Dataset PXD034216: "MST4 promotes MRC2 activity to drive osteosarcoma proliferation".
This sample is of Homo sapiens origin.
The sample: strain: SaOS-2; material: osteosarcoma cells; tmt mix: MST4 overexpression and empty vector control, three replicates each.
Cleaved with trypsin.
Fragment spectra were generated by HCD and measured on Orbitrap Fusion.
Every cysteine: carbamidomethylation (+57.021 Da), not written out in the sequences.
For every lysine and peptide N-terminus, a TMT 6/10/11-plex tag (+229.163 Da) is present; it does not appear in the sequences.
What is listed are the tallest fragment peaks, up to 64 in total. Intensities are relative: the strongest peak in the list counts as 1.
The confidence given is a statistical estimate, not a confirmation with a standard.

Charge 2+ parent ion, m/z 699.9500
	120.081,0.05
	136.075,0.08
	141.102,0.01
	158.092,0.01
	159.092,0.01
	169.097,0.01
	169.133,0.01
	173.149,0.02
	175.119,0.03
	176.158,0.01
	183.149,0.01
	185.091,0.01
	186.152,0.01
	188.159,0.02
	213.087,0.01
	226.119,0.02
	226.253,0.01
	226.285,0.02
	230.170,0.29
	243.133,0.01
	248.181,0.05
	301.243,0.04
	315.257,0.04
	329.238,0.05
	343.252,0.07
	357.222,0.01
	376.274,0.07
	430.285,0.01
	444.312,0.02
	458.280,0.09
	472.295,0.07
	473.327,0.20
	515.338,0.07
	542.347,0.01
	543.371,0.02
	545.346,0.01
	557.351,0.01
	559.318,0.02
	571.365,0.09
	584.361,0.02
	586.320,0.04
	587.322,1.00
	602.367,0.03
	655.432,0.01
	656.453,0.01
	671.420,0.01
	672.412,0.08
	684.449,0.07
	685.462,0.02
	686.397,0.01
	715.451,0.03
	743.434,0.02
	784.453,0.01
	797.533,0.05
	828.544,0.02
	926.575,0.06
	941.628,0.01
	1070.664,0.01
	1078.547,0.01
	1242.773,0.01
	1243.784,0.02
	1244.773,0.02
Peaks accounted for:
- whole tag, 230.170
- y_2, 473.327
- b_3, 571.365
- b_2, 458.280
- b_4, 684.449
- y_1, 376.274
- b_6, 926.575
- b_1, 329.238
- b_5, 797.533
- a_1, 301.243
- y_4, 715.451
- y_3, 602.367
- a_3, 543.371
- y_5, 828.544
- y_3-H2O, 584.361
- y_7, 1070.664
- a_4, 656.453
- y_6, 941.628
- a_2, 430.285
Ranking:
1) VELILEPK	confident, 99%
Modifications: only the fixed ones; Theoretical neutral mass: 1397.8899 Da; Error: -3.2 ppm; Backbone bonds with an ion: 7 of 7; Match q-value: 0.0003; Precursor neutral mass: 1397.885 Da; Order not shown by the fragments: none